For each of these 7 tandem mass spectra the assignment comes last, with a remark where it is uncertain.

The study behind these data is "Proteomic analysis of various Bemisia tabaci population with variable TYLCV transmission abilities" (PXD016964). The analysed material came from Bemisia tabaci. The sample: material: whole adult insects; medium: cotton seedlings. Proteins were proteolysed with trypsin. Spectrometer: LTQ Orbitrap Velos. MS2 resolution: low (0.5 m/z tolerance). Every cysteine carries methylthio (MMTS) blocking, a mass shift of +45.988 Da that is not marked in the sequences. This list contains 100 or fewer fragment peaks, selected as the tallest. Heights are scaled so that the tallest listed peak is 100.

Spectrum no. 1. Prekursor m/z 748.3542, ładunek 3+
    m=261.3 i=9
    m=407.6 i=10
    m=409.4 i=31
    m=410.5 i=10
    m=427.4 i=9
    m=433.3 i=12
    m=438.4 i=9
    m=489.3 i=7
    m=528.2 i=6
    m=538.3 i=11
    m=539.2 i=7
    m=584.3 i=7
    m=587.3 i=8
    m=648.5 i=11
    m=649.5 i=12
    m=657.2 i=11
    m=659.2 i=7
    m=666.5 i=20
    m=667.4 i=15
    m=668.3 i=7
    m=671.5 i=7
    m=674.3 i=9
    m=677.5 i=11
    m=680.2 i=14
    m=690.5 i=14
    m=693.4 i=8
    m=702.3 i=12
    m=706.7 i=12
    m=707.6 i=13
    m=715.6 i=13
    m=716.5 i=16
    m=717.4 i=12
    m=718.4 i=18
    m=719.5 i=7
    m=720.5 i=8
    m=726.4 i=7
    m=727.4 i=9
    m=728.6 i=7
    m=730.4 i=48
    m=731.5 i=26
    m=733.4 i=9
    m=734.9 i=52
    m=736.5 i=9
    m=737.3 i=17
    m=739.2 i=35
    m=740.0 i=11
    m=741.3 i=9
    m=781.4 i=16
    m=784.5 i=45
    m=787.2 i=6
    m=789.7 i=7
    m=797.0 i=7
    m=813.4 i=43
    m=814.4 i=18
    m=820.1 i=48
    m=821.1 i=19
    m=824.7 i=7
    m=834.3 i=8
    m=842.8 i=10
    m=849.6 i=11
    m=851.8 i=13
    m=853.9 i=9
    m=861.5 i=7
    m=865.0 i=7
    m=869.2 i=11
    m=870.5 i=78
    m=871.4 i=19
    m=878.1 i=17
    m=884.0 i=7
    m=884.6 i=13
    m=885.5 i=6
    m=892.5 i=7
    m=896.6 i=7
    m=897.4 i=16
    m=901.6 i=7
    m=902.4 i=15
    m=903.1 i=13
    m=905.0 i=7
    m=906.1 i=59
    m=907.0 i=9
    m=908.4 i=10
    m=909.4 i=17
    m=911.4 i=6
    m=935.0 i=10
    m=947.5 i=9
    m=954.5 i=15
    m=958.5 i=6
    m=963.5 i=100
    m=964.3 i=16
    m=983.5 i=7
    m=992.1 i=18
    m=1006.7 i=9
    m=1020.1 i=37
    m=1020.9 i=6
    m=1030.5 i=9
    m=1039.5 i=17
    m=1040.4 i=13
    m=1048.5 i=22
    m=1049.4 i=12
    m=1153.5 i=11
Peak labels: 261.3 is y2; 433.3 is b4; 489.3 is y4; 584.3 is y5-18; 587.3 is b6-18; 671.5 is b14-18^2; 680.2 is b14^2; 716.5 is y6; 734.9 is y14^2; 784.5 is y15^2; 813.4 is y7; 820.1 is y16^2; 861.5 is y17-18^2; 870.5 is y17^2; 878.1 is b18^2; 884.6 is y8; 885.5 is y8 13C; 906.1 is y18^2; 947.5 is b10; 963.5 is y19^2; 992.1 is b20^2; 1020.1 is y20^2; 1048.5 is y21^2
Leading candidate: FGLDATAVGDEGGFAPNILDNK plus a sodium ion in place of a proton (+21.982 Da), site not determined (0.90)
Neutral mass: 2242.041 Da

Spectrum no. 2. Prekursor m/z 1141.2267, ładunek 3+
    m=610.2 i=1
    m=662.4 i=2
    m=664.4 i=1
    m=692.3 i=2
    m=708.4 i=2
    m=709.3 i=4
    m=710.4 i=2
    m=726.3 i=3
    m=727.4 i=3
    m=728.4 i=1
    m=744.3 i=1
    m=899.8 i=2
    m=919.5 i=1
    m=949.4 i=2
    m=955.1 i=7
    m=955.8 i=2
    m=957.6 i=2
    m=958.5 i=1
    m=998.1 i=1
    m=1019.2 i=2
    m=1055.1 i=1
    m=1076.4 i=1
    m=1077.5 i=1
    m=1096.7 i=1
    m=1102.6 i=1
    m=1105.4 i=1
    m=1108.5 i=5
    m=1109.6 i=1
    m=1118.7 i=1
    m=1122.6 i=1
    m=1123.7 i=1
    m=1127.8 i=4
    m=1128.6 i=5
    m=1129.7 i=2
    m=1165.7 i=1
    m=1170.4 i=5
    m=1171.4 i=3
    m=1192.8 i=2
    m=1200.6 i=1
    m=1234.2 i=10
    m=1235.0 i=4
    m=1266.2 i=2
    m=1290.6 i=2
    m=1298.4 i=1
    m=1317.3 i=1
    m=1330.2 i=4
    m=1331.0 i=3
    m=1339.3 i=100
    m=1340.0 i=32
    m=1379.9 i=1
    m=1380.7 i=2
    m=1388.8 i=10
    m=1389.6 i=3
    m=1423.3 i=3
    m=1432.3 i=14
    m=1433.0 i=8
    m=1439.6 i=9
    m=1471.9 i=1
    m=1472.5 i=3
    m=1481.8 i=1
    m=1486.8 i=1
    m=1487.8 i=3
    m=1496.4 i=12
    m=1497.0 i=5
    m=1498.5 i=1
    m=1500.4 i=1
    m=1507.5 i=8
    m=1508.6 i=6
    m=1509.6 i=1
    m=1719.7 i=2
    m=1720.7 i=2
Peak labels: 662.4 is y6; 726.3 is b7-18; 957.6 is b18^2; 1170.4 is b22^2; 1234.2 is y23^2; 1330.2 is y25-18^2; 1339.3 is y25^2; 1388.8 is y26^2; 1439.6 is y27^2; 1496.4 is y28^2; 1507.5 is y14; 1508.6 is y14 13C; 1719.7 is y16; 1720.7 is y16 13C
Leading candidate: DNTVNTVPLPDFGGHHPDPNLTYAADLVTAMK at M+1 (0.50) / DNTVNTVPLPDFGGHHPDPN[Deamidated]LTYAADLVTAMK (0.30)
The 1 Da shift has two readings: isotope or deamidation.
Neutral mass: 3420.658 Da (M+1 peak)

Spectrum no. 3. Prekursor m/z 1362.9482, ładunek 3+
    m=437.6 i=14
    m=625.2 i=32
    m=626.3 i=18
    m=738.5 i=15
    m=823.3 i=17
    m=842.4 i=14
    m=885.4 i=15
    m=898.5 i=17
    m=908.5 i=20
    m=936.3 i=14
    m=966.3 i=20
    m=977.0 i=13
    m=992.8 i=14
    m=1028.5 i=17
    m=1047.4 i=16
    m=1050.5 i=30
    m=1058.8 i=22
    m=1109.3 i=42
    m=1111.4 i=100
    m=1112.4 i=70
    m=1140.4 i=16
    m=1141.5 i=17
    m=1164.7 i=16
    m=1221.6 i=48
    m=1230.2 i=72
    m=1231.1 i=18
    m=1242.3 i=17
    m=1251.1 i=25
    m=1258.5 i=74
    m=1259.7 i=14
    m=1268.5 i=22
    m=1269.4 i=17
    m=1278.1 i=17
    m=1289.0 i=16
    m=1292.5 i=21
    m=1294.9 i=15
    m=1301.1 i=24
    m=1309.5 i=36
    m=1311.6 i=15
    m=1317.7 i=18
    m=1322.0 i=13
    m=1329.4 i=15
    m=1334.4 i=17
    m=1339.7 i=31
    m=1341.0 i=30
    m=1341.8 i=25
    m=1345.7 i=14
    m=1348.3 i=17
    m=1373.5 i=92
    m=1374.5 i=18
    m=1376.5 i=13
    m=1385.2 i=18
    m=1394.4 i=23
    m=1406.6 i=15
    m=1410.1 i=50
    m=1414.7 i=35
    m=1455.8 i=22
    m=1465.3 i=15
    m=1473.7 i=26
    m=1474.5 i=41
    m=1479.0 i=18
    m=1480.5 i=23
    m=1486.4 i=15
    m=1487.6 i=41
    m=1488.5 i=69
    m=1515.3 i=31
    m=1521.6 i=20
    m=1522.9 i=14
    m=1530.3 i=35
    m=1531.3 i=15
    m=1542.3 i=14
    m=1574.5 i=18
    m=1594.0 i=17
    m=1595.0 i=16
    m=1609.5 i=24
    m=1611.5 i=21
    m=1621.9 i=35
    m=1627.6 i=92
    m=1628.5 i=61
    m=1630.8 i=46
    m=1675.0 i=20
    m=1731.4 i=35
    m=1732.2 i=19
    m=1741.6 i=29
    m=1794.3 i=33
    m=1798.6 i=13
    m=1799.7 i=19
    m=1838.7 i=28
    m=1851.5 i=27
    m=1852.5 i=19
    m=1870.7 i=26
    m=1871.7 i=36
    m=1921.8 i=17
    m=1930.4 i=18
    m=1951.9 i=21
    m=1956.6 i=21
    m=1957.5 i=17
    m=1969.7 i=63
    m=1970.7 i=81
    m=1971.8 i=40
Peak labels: 625.2 is y5; 885.4 is y7; 966.3 is y17^2; 1050.5 is y19-18^2; 1109.3 is y20^2; 1111.4 is y9; 1112.4 is y9 13C; 1140.4 is b11; 1221.6 is y22-18^2 or b23^2; 1230.2 is y22^2; 1258.5 is y10; 1259.7 is y10 13C; 1268.5 is b12; 1269.4 is b12 13C; 1278.1 is y23-18^2; 1301.1 is b25^2; 1373.5 is y11; 1374.5 is y11 13C; 1410.1 is y25^2; 1474.5 is y26^2; 1488.5 is b28^2; 1521.6 is y27-18^2; 1627.6 is b15; 1628.5 is b15 13C; 1630.8 is y29^2; 1731.4 is b32^2; 1741.6 is b16; 1794.3 is y32^2; 1799.7 is y16-17; 1838.7 is b34-18^2; 1851.5 is y33^2; 1870.7 is b17; 1871.7 is b17 13C; 1969.7 is b18; 1970.7 is b18 13C
Leading candidate: SLGQNPTEAELQDMINEVDADGN[Deamidated]GTIDFPEFLTMM[Oxidation]AR (0.65) / SLGQNPTEAELQDMINEVDADGNGTIDFPEFLTMM[Oxidation]AR at M+1 (0.05) / SLGQN[Deamidated]PTEAELQDMINEVDADGNGTIDFPEFLTMM[Oxidation]AR (0.05) / SLGQNPTEAELQDMIN[Deamidated]EVDADGNGTIDFPEFLTMM[Oxidation]AR (0.05)
Neutral mass: 4085.823 Da

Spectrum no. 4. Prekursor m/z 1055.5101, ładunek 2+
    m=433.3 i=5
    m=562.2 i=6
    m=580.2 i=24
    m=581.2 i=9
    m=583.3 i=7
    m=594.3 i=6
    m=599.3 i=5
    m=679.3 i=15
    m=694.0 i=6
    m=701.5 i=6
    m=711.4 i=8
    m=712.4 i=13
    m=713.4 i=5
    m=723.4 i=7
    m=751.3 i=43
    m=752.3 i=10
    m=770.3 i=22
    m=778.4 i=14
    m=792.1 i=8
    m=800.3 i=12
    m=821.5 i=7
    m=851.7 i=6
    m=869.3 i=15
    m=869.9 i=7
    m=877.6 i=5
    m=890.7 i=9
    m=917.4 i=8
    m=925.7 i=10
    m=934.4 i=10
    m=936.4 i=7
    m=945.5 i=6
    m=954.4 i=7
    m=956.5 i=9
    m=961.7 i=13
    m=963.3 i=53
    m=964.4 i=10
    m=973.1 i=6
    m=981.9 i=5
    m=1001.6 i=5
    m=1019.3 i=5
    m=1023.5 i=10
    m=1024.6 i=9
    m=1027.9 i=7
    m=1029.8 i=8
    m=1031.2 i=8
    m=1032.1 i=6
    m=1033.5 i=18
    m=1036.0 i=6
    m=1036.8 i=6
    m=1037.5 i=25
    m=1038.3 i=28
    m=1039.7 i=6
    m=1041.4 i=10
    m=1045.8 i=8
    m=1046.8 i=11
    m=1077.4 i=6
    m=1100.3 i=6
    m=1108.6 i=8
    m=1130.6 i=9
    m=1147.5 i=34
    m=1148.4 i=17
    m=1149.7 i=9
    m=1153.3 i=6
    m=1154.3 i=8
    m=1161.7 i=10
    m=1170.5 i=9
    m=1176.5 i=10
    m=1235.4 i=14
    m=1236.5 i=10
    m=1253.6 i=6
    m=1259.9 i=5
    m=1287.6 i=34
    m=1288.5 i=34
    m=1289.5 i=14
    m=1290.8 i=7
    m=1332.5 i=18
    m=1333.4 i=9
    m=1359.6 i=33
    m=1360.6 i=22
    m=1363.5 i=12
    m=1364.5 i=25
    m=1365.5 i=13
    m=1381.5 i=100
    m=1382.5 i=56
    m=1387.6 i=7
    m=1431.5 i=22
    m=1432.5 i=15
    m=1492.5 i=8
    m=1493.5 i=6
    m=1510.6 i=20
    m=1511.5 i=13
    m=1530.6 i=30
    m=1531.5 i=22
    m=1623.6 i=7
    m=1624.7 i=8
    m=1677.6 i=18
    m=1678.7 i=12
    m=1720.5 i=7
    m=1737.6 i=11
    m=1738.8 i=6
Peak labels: 562.2 is y5-18; 580.2 is y5; 581.2 is y5 13C; 583.3 is b6-17; 679.3 is y6; 751.3 is b7; 752.3 is b7 13C; 778.4 is y7; 869.3 is y16^2; 934.4 is y9; 961.7 is y18^2; 963.3 is b9; 964.4 is b9 13C; 1033.5 is y10; 1077.4 is b10; 1147.5 is y11; 1148.4 is y11 13C; 1176.5 is b11; 1332.5 is b13; 1333.4 is b13 13C; 1359.6 is y13; 1360.6 is y13 13C; 1431.5 is b14; 1432.5 is b14 13C; 1510.6 is y14; 1511.5 is y14 13C; 1530.6 is b15; 1531.5 is b15 13C; 1623.6 is y15; 1624.7 is y15 13C; 1677.6 is b16; 1678.7 is b16 13C; 1737.6 is y16; 1738.8 is y16 13C
Leading candidate: GMALNLEPDNVGVVVFGNDK, carrying a sodium ion in place of a proton (+21.982 Da) at an undetermined site (0.90)
Neutral mass: 2109.006 Da

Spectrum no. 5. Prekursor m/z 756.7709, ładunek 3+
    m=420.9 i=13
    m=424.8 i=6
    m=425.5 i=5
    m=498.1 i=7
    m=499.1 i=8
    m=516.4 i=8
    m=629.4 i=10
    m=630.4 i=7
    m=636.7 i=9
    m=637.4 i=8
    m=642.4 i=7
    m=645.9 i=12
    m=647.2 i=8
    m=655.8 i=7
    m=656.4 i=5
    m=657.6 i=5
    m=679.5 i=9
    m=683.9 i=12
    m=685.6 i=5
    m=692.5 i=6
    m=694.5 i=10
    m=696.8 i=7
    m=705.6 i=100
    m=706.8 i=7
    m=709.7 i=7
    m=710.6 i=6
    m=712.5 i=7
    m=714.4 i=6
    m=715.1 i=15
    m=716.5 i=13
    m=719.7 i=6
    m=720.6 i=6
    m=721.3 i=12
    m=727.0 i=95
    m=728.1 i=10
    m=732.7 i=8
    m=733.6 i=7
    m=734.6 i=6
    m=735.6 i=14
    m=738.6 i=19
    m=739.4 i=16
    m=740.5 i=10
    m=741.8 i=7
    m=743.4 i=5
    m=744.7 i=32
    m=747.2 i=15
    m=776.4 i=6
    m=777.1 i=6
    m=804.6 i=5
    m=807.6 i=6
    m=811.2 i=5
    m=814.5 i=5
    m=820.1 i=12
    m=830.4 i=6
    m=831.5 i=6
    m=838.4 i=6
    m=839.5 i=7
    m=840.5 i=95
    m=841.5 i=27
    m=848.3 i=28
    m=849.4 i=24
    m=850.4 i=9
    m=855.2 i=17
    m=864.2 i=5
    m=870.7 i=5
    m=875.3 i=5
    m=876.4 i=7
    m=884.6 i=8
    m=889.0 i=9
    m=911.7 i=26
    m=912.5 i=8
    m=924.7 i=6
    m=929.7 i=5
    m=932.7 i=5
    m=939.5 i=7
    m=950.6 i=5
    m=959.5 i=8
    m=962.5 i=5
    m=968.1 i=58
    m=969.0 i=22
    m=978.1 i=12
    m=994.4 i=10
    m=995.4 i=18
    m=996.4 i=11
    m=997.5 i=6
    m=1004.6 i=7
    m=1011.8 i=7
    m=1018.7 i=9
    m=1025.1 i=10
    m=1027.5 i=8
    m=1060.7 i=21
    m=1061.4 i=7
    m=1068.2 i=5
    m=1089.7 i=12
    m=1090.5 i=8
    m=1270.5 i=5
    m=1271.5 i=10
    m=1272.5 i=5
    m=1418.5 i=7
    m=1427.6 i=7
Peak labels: 420.9 is y8^2; 516.4 is b5; 629.4 is b6; 705.6 is b14-18^2; 716.5 is b7; 719.7 is y14^2; 743.4 is y7; 776.4 is y15^2; 820.1 is y16^2; 830.4 is b8; 840.5 is y8; 841.5 is y8 13C; 855.2 is b17^2; 939.5 is y9; 968.1 is y19^2; 1025.1 is y20^2; 1089.7 is y21-18^2
Leading candidate: AFIAIISNPVNSTVPIAAEVLK at M+1 (0.85)
Mods: none
Chemical formula: C105H175N25O30
Intensity explained: 32%
Neutral mass: 2267.291 Da (M+1 peak)

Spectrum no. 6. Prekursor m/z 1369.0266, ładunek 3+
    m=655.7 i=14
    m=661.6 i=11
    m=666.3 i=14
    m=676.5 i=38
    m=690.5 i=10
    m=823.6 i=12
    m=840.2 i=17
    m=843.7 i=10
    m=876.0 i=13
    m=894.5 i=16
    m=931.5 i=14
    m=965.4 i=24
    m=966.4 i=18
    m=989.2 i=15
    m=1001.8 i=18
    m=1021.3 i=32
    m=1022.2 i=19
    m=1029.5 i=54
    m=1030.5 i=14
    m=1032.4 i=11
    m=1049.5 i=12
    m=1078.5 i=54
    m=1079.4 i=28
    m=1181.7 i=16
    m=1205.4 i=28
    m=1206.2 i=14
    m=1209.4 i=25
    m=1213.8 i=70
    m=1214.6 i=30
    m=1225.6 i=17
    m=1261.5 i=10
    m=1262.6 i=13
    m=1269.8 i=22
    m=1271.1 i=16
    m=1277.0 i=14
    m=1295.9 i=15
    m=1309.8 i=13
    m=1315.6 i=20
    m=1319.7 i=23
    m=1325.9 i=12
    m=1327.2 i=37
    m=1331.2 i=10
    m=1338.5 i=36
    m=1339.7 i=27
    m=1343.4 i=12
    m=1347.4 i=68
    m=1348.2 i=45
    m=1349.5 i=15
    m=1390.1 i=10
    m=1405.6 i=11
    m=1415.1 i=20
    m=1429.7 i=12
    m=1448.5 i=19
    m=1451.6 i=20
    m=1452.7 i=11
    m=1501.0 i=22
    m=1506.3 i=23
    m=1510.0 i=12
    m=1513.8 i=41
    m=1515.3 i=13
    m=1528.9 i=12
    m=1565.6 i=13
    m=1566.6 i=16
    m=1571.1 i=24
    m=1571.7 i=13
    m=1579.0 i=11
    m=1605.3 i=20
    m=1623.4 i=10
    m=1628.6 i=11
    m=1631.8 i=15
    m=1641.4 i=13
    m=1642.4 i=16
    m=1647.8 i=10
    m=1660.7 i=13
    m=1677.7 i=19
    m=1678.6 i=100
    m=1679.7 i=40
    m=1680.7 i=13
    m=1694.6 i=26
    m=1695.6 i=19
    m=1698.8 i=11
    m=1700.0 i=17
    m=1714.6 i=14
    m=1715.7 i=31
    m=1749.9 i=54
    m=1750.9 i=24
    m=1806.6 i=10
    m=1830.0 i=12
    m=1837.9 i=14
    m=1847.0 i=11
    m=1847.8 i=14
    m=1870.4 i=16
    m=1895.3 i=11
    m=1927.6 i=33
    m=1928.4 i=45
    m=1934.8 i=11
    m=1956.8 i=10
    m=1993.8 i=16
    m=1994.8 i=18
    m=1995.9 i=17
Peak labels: 676.5 is y6; 894.5 is b8; 965.4 is b9; 966.4 is b9 13C; 1029.5 is y17^2; 1078.5 is b10; 1079.4 is b10 13C; 1209.4 is b11; 1213.8 is y21^2; 1277.0 is b23^2; 1327.2 is y23^2; 1338.5 is b12; 1448.5 is y25^2; 1451.6 is b13; 1452.7 is b13 13C; 1513.8 is y26^2; 1565.6 is b14; 1641.4 is y29^2; 1660.7 is b15-18; 1678.6 is b15; 1679.7 is b15 13C; 1698.8 is y30^2; 1714.6 is y14; 1927.6 is y34^2
Leading candidate: HLDQLTDAAIMELNLPTGIPFVYELDENFKPVVSM[Oxidation]K at M+1 (0.75) / HLDQLTDAAIMELN[Deamidated]LPTGIPFVYELDENFKPVVSM[Oxidation]K (0.10)
The 1 Da shift has two readings: isotope or deamidation.
Neutral mass: 4104.058 Da (M+1 peak)

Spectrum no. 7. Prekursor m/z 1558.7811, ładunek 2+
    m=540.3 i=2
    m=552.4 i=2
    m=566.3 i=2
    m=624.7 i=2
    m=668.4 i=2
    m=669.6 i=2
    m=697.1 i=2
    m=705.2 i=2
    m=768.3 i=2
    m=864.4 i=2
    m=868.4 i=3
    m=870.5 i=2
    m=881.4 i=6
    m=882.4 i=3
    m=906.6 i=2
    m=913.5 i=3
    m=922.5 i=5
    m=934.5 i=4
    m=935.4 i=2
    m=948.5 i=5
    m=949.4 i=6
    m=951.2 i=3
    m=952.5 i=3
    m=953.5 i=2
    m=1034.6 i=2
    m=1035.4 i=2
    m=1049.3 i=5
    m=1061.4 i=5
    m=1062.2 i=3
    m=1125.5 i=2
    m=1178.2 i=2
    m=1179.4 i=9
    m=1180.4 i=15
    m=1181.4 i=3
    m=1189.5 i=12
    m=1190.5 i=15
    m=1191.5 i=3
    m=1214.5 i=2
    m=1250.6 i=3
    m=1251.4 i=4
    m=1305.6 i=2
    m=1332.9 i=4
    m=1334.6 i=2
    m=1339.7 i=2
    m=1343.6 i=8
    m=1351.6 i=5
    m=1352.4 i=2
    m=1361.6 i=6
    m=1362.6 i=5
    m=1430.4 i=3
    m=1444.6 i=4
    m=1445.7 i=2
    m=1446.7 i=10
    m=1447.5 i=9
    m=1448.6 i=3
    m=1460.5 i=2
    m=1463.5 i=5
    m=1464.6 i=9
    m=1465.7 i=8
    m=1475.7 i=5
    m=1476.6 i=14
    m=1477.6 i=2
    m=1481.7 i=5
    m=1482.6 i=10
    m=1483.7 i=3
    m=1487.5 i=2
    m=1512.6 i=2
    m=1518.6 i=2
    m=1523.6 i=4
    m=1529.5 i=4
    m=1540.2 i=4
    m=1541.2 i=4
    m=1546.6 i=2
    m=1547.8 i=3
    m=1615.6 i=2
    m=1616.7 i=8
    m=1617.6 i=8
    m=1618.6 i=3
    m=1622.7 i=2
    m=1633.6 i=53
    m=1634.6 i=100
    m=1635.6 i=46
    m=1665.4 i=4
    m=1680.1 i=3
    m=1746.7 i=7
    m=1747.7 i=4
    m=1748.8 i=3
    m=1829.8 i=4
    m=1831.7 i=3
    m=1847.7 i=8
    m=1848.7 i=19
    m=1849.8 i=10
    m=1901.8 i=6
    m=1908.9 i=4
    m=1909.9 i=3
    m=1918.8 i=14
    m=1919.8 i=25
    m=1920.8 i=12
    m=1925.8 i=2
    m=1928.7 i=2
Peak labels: 881.4 is b8-17; 882.4 is b8-17 13C; 949.4 is y9; 1179.4 is b11-17; 1190.5 is y12; 1191.5 is y12 13C; 1250.6 is b12-17; 1305.6 is y13; 1351.6 is b13-17; 1352.4 is b13-17 13C; 1362.6 is y14; 1444.6 is y29^2; 1464.6 is b14-17; 1465.7 is b14-17 13C; 1476.6 is y15; 1477.6 is y15 13C; 1481.7 is b14; 1529.5 is y16-18; 1547.8 is y16; 1616.7 is y17-18; 1622.7 is b16-17; 1634.6 is y17; 1635.6 is y17 13C; 1831.7 is y19-17; 1848.7 is y19; 1849.8 is y19 13C; 1901.8 is y20-18; 1908.9 is b19-17; 1909.9 is b19-17 13C; 1919.8 is y20; 1920.8 is y20 13C; 1925.8 is b19
Leading candidate: QVTTPEEIAQVATISANGDGAIGN[Deamidated]LISDAMK at M+1 (0.30) / QVTTPEEIAQVATISAN[Deamidated]GDGAIGNLISDAMK at M+1 (0.30) / QVTTPEEIAQ[Deamidated]VATISANGDGAIGNLISDAMK at M+1 (0.25)
Neutral mass: 3115.548 Da (M+1 peak)